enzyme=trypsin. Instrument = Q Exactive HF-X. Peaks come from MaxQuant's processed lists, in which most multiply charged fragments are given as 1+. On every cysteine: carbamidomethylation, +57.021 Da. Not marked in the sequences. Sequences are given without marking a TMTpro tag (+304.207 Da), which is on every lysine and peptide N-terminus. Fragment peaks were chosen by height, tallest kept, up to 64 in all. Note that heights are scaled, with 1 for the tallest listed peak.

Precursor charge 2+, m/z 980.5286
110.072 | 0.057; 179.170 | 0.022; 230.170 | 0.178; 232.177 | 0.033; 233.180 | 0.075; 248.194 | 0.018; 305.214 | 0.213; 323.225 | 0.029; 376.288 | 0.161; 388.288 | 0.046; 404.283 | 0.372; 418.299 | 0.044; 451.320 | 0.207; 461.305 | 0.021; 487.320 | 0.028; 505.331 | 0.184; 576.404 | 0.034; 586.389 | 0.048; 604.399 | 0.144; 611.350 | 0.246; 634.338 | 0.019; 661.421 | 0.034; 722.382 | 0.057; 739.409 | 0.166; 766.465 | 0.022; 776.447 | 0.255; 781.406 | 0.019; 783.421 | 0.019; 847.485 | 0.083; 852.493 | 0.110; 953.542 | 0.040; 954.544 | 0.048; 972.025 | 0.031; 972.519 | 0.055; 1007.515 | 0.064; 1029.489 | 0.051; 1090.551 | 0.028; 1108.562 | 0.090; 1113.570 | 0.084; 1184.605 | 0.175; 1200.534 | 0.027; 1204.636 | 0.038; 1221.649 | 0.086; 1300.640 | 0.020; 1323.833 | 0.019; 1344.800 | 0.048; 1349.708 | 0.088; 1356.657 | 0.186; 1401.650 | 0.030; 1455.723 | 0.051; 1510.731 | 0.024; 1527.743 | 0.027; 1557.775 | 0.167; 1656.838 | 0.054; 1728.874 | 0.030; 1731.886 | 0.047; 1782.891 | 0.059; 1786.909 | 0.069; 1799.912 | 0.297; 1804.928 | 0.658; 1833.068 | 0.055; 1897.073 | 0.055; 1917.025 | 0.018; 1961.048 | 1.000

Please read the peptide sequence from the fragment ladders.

Taking the precursor at m/z 980.5286 with its charge of 2+, we get a neutral mass of 1959.043 Da.

y-ion series, C-terminus onward, starting at 19.018 (water plus a proton):
y1 451.320: +432.302 = K(+304.21)
y2 611.350: +160.030 = C(+57.02)
y3 739.409: +128.059 = Q
y4 852.493: +113.084 = L/I
y5 953.542: +101.049 = T
y6 1113.570: +160.028 = C(+57.02)
y7 1184.605: +71.035 = A
y9 1356.657: +172.052 = tentatively D + G, order unknown
y10 1455.723: +99.066 = V
From the last y ion up to MH+: 504.33 = tentatively L/I + S, or T + V, after taking off the terminal +304.21, order unknown

Take a proton (1.007) as the start and read the b series from the N-terminus:
b1 404.283: +403.276 = V with the terminal +304.21
b2 505.331: +101.048 = T
b3 604.399: +99.068 = V
b4 661.421: +57.022 = G
b5 776.447: +115.026 = D
b6 847.485: +71.038 = A
b7 1007.515: +160.030 = C(+57.02)
b8 1108.562: +101.047 = T
b9 1221.649: +113.087 = L/I
b10 1349.708: +128.059 = Q
Delta mass, final b ion to full peptide (MH+ minus water): 592.33 = tentatively C(+57.02) + K(+304.21), order unknown

The matching peptide is VTVGDACTLQCK; 1959.041 Da is its calculated mass. The steps do not tell L from I, so the letters chosen there are not shown by the ladders.

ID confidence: 0.99
What each peak is: 404.283 [b1], 776.447 [b5], 611.350 [y2], 305.214 [cleaved tag], 451.320 [y1], 1356.657 [y9], 505.331 [b2], 1184.605 [y7], 739.409 [y3], 376.288 [a1], 604.399 [b3], 852.493 [y4], 1108.562 [b8], 1349.708 [b10], 1221.649 [b9], 1113.570 [y6], 847.485 [b6], 1007.515 [b7], 722.382 [y3-NH3], 1455.723 [y10], 586.389 [b3-H2O], 953.542 [y5], 661.421 [b4], 576.404 [a3], 1090.551 [b8-H2O], 487.320 [b2-H2O]